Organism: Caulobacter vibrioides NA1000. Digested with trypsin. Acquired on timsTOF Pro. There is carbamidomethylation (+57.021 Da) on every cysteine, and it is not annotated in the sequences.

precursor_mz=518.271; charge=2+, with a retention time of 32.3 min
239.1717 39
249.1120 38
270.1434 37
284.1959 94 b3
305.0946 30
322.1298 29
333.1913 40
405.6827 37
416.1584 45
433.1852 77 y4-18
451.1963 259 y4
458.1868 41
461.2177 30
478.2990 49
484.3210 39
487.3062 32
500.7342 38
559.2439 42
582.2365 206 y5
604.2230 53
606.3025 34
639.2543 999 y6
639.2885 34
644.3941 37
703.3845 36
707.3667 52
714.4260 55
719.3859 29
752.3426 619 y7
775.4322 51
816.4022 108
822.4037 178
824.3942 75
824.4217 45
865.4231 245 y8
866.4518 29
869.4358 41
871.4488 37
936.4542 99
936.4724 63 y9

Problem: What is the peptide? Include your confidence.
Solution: VAILGMGCSK (99%)

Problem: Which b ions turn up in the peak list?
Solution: b3.

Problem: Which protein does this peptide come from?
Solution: Acetyl-CoA acetyltransferase (CCNA_01499, A0A0H3C9J3), residues 9 to 18.

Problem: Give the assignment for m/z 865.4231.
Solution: It is y8 at m/z 865.4231: the last 8 residues (ILGMGCSK), charge 1+.

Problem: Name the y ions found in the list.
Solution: y4, y5, y6, y7, y8 and y9.